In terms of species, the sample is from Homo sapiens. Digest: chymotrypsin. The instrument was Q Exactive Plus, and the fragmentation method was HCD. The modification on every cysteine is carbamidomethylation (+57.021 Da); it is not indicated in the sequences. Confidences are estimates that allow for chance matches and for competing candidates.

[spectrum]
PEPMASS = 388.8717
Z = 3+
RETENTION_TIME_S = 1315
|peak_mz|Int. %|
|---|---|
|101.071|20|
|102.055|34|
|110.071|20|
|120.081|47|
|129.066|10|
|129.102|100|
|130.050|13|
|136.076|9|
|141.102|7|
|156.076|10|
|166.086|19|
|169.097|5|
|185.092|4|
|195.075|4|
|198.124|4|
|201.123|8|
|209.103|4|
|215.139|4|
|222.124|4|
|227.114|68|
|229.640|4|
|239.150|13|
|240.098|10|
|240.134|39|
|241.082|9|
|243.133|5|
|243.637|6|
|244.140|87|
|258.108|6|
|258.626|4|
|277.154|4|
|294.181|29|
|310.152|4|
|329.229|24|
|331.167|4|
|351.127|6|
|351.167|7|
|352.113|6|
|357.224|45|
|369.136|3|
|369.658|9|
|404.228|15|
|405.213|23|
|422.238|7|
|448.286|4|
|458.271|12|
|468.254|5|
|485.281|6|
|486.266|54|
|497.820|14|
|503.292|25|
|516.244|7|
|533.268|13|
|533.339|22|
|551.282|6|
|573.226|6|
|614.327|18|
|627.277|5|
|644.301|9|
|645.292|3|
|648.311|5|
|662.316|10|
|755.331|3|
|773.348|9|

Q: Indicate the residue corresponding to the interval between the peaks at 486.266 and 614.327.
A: The spacing comes out at 128.061. That corresponds to glutamine (Q), residue mass 128.059.

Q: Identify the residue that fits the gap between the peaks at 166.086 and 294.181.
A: The observed gap, 128.095, agrees with the residue mass of lysine (K), 128.095.

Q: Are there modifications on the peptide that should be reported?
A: Modifications to report: none.

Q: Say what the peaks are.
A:
166.086	y1
294.181	y2
422.238	y3
551.282	y4
244.140	b2
357.224	b3
486.266	b4
243.637	b4^2
614.327	b5
277.154	y2-NH3
404.228	y3-H2O
405.213	y3-NH3
533.268	y4-H2O
662.316	y5-NH3
331.167	y5-H2O^2
227.114	b2-NH3
468.254	b4-H2O
329.229	a3
458.271	a4
215.139	internal IE-CO
240.098	internal EQ-H2O
243.133	internal IE
258.108	internal EQ
101.071	imm Q
102.055	imm E
120.081	imm F

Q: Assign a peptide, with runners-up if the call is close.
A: SRIEQEQKF
Probability correct: 99%

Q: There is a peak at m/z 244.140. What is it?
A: For m/z 244.140, the assignment is b2: the first 2 residues (SR), charge 1+.

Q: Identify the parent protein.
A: Plasma membrane calcium-transporting ATPase 3 (ATP2B3, Q16720), residues 187 to 195 (not unique: other genes encoding it, 2).